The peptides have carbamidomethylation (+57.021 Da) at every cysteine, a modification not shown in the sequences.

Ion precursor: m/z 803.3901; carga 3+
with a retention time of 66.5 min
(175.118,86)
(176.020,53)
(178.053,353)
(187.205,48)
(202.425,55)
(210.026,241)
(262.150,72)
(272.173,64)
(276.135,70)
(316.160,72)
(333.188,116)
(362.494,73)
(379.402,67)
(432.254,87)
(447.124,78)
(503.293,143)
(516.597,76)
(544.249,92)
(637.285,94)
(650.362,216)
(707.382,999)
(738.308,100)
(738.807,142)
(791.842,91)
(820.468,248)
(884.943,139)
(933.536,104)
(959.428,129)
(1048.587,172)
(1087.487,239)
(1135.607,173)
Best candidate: YTIHGNTGDQWSDLLGFAVASR (99%)
Monoisotopic mass: 2407.1557 Da
Share of listed intensity explained: 71%
Backbone bonds with an ion: 13 of 21
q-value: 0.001
Observed mass: 2407.148 Da
Residues whose order the peaks leave open: Y1-D9
Assignments: y1 175.118 | y2 262.150 | y3 333.188 | y4 432.254 | y5 503.293 | y6 650.362 | y7 707.382 | y8 820.468 | y9 933.536 | y10 1048.587 | y11 1135.607 | b9 959.428 | b10 1087.487 | b10++ 544.249 | b11++ 637.285 | b13++ 738.308 | y3-NH3 316.160 | internal-GFA 276.135 | b13++ iso1 738.807

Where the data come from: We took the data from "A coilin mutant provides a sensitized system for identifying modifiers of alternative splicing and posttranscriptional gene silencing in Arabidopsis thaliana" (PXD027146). The sample was taken from Arabidopsis thaliana. The sample: strain: Col-0; material: seedlings; time: 2 weeks old. The protein sample was treated with trypsin for digestion. The peptide ions were fragmented by HCD; the mass spectrometer was Q Exactive.